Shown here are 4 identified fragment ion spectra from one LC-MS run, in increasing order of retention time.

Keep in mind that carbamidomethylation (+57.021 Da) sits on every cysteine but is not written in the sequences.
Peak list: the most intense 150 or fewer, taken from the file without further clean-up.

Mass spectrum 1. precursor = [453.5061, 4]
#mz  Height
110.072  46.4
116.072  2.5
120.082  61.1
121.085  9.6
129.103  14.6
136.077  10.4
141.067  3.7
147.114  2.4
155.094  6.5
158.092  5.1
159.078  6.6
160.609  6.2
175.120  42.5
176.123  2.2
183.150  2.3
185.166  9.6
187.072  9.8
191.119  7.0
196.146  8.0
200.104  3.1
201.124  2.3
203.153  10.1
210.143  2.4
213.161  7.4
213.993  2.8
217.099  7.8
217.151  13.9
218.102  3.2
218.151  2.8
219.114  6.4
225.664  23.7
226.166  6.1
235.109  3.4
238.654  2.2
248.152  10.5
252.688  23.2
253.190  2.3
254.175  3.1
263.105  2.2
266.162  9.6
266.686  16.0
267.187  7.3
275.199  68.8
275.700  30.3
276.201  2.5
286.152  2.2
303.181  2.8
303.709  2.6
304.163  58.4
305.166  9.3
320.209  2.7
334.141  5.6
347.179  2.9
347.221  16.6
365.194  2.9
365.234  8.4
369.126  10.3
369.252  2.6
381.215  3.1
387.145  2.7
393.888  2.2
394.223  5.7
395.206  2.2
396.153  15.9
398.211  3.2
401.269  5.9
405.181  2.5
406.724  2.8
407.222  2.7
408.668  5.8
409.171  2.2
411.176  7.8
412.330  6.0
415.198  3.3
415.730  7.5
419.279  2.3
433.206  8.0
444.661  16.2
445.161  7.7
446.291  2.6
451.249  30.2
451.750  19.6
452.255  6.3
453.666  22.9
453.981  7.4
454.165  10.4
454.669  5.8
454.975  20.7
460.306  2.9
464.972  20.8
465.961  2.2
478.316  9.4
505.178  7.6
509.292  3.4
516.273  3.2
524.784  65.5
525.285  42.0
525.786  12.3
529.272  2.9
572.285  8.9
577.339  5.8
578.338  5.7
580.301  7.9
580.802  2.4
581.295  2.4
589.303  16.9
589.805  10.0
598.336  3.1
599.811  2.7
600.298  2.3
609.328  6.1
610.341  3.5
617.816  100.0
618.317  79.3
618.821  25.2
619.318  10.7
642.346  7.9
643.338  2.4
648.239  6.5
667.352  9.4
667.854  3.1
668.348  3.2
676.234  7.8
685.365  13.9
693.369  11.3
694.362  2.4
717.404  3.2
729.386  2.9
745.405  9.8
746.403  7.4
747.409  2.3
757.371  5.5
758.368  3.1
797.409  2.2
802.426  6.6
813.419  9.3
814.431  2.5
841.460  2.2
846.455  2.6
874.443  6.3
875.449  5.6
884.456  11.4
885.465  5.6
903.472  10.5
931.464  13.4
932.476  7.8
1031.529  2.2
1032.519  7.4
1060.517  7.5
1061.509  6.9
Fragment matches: [(175.120, "y1"), (304.163, "y2"), (433.206, "y3"), (589.303, "y4"), (415.730, "y6²⁺"), (451.249, "y7²⁺"), (524.784, "y8²⁺"), (617.816, "y10²⁺"), (667.352, "y11²⁺"), (266.162, "b2"), (365.234, "b3"), (478.316, "b4"), (158.092, "y1-NH3"), (286.152, "y2-H2O"), (415.198, "y3-H2O"), (572.285, "y4-NH3"), (685.365, "y5-NH3"), (813.419, "y6-NH3"), (406.724, "y6-H2O²⁺"), (884.456, "y7-NH3"), (1031.529, "y8-NH3"), (516.273, "y8-NH3²⁺"), (580.301, "y9-H2O²⁺"), (248.152, "b2-H2O"), (347.221, "b3-H2O"), (460.306, "b4-H2O"), (159.078, "internal GE-CO"), (185.166, "internal VL-CO"), (187.072, "internal GE"), (191.119, "internal FA-CO"), (200.104, "internal AQ"), (213.161, "internal VL"), (219.114, "internal FA"), (334.141, "internal GEF"), (369.252, "internal VLVG"), (405.181, "internal GEFA"), (110.072, "imm. H"), (120.082, "imm. F"), (121.085, "imm. F+i"), (176.123, "y1+i"), (305.166, "y2+i"), (407.222, "y6-H2O²⁺+i"), (451.750, "y7²⁺+i"), (452.255, "y7²⁺+2i"), (525.285, "y8²⁺+i"), (525.786, "y8²⁺+2i"), (580.802, "y9-H2O²⁺+i"), (618.317, "y10²⁺+i"), (618.821, "y10²⁺+2i"), (619.318, "y10²⁺+3i"), (667.854, "y11²⁺+i"), (885.465, "y7-NH3+i")]
Leading candidate: HKVLVGEFAQIREER
Probability correct: 99%
Not ruled out: none
Mass error: +5.7 ppm
Measured neutral mass: 1809.995 Da

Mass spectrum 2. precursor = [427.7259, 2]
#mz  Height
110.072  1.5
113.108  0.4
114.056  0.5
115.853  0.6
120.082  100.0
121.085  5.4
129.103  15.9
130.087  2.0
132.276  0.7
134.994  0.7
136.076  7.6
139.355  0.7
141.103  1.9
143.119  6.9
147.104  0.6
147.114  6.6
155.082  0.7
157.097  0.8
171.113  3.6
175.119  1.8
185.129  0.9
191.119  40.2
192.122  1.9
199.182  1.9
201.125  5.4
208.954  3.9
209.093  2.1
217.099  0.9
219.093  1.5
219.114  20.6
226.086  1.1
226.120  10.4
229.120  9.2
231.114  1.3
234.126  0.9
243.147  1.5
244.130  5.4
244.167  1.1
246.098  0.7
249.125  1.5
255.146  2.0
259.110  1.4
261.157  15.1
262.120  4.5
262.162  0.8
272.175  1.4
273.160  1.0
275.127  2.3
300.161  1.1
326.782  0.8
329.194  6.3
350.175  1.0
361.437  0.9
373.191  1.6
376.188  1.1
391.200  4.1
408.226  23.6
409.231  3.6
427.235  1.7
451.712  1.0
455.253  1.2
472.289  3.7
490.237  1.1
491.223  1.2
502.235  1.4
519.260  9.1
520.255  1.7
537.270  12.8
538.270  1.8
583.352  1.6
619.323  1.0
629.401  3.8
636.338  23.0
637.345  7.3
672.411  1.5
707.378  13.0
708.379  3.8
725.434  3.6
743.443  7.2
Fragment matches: [(147.114, "y1"), (261.157, "y2"), (408.226, "y3"), (537.270, "y4"), (636.338, "y5"), (707.378, "y6"), (219.114, "b2"), (129.103, "y1-H2O"), (130.087, "y1-NH3"), (243.147, "y2-H2O"), (244.130, "y2-NH3"), (391.200, "y3-NH3"), (519.260, "y4-H2O"), (191.119, "a2"), (143.119, "internal AV-CO"), (171.113, "internal AV"), (201.125, "internal VE-CO"), (229.120, "internal VE"), (234.126, "internal FN-CO"), (262.120, "internal FN"), (376.188, "internal VEF"), (490.237, "internal VEFN"), (120.082, "imm. F"), (121.085, "imm. F+i"), (192.122, "a2+i"), (262.162, "y2+i"), (409.231, "y3+i"), (538.270, "y4+i"), (637.345, "y5+i"), (708.379, "y6+i")]
Leading candidate: FAVEFNK
Probability correct: 99%
Not ruled out: none
Mass error: +4.5 ppm
Measured neutral mass: 853.437 Da

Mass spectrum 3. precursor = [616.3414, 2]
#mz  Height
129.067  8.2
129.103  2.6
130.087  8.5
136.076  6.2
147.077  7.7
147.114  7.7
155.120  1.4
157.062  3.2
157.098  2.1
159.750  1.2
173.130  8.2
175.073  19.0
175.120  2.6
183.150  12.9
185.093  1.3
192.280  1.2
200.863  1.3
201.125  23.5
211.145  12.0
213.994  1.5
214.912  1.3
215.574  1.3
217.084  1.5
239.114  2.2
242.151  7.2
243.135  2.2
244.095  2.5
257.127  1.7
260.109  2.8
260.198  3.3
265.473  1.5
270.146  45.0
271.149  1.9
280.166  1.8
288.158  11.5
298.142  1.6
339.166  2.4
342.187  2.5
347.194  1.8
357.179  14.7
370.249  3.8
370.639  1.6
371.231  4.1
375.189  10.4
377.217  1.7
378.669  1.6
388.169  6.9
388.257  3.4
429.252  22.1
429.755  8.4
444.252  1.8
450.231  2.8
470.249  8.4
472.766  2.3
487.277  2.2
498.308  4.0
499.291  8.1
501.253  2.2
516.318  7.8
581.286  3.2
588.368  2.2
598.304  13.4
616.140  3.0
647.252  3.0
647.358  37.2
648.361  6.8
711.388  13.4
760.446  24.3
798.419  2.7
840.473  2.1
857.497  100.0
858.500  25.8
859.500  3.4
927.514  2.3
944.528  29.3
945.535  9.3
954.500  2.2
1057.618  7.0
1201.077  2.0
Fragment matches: [(147.114, "y1"), (260.198, "y2"), (388.257, "y3"), (516.318, "y4"), (647.358, "y5"), (760.446, "y6"), (857.497, "y7"), (429.252, "y7²⁺"), (944.528, "y8"), (472.766, "y8²⁺"), (1057.618, "y9"), (175.073, "b2"), (288.158, "b3"), (375.189, "b4"), (129.103, "y1-H2O"), (130.087, "y1-NH3"), (370.249, "y3-H2O"), (371.231, "y3-NH3"), (498.308, "y4-H2O"), (499.291, "y4-NH3"), (840.473, "y7-NH3"), (157.062, "b2-H2O"), (270.146, "b3-H2O"), (357.179, "b4-H2O"), (147.077, "a2"), (347.194, "a4"), (157.098, "internal SP-CO"), (173.130, "internal SL-CO"), (183.150, "internal PL-CO"), (185.093, "internal SP"), (201.125, "internal SL"), (211.145, "internal PL"), (242.151, "internal QI"), (257.127, "internal QQ"), (260.109, "internal MQ"), (342.187, "internal PLM"), (388.169, "internal MQQ"), (470.249, "internal PLMQ"), (501.253, "internal LMQQ"), (598.304, "internal PLMQQ"), (711.388, "internal PLMQQI"), (271.149, "b3-H2O+i"), (429.755, "y7²⁺+i"), (648.361, "y5+i"), (858.500, "y7+i"), (859.500, "y7+2i"), (945.535, "y8+i")]
Leading candidate: SSLSPLMQQIK
Probability correct: 99%
Not ruled out: none
Mass error: +3.3 ppm
Measured neutral mass: 1230.668 Da

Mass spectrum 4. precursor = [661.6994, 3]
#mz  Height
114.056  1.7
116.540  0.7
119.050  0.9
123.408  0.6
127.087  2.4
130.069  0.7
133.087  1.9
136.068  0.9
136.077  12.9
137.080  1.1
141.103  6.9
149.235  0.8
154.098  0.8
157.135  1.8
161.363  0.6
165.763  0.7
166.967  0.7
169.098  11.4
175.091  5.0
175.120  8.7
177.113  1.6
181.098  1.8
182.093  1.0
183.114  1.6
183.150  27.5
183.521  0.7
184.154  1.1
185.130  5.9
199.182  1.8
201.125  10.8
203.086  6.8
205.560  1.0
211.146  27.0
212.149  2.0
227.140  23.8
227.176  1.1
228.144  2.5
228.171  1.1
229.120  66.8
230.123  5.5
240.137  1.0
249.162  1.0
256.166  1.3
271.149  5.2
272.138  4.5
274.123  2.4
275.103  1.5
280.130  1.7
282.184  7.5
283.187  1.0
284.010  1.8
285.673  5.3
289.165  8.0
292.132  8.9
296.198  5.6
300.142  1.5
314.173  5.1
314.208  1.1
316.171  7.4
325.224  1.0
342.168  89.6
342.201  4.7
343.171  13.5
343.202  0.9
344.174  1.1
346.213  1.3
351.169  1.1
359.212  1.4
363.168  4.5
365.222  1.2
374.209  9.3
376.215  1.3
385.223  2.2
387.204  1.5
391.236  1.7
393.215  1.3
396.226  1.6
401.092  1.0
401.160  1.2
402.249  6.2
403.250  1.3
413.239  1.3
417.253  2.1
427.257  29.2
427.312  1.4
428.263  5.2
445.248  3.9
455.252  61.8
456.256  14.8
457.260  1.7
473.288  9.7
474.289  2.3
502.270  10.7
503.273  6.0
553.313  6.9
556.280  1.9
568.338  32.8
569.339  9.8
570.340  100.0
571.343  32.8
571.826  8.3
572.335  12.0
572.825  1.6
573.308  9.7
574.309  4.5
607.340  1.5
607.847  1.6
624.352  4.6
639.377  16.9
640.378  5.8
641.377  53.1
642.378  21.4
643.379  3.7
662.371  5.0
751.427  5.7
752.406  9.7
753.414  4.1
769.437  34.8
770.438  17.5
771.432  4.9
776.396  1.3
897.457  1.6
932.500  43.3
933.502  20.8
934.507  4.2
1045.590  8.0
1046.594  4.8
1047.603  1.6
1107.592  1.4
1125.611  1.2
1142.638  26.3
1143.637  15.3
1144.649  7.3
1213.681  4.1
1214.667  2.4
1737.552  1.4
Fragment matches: [(175.120, "y1"), (289.165, "y2"), (402.249, "y3"), (473.288, "y4"), (570.340, "y5"), (285.673, "y5²⁺"), (641.377, "y6"), (769.437, "y7"), (385.223, "y7²⁺"), (932.500, "y8"), (1045.590, "y9"), (1142.638, "y10"), (571.826, "y10²⁺"), (1213.681, "y11"), (607.340, "y11²⁺"), (114.056, "b1"), (227.140, "b2"), (342.168, "b3"), (455.252, "b4"), (568.338, "b5"), (639.377, "b6"), (1214.667, "b11"), (272.138, "y2-NH3"), (553.313, "y5-NH3"), (624.352, "y6-NH3"), (1125.611, "y10-NH3"), (752.406, "b7-H2O"), (314.173, "a3"), (427.257, "a4"), (141.103, "internal AP-CO"), (157.135, "internal LA-CO"), (169.098, "internal AP"), (175.091, "internal AM-CO"), (183.150, "internal PL-CO"), (185.130, "internal LA"), (199.182, "internal IL-CO"), (201.125, "internal LD-CO"), (203.086, "internal AM"), (211.146, "internal PL"), (227.176, "internal IL"), (229.120, "internal LD"), (240.137, "internal APA"), (274.123, "internal AMA"), (282.184, "internal APL"), (292.132, "internal YQ"), (300.142, "internal MAP"), (316.171, "internal LAM"), (363.168, "internal YQA"), (374.209, "internal PLY"), (396.226, "internal PAIN"), (413.239, "internal DILA"), (445.248, "internal APLY"), (502.270, "internal PLYQ"), (573.308, "internal PLYQA"), (136.077, "imm. Y"), (137.080, "imm. Y+i"), (184.154, "internal PL-CO+i"), (212.149, "internal PL+i"), (228.144, "b2+i"), (230.123, "internal LD+i"), (283.187, "internal APL+i"), (343.171, "b3+i"), (344.174, "b3+2i"), (403.250, "y3+i"), (428.263, "a4+i"), (456.256, "b4+i"), (457.260, "b4+2i"), (474.289, "y4+i"), (503.273, "internal PLYQ+i"), (569.339, "b5+i"), (571.343, "y5+i"), (574.309, "internal PLYQA+i"), (607.847, "y11²⁺+i"), (640.378, "b6+i"), (642.378, "y6+i"), (643.379, "y6+2i"), (753.414, "b7-H2O+i"), (770.438, "y7+i"), (933.502, "y8+i"), (934.507, "y8+2i"), (1046.594, "y9+i"), (1047.603, "y9+2i"), (1143.637, "y10+i"), (1144.649, "y10+2i")]
Leading candidate: [+42.0106]-ALDILAMAPLYQAPAINR
Probability correct: 99%
Not ruled out: none
Mass error: +5.3 ppm
Measured neutral mass: 1982.076 Da

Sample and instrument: The sample material stems from Homo sapiens. Proteins were subjected to digestion with trypsin. Peptides were fragmented with HCD.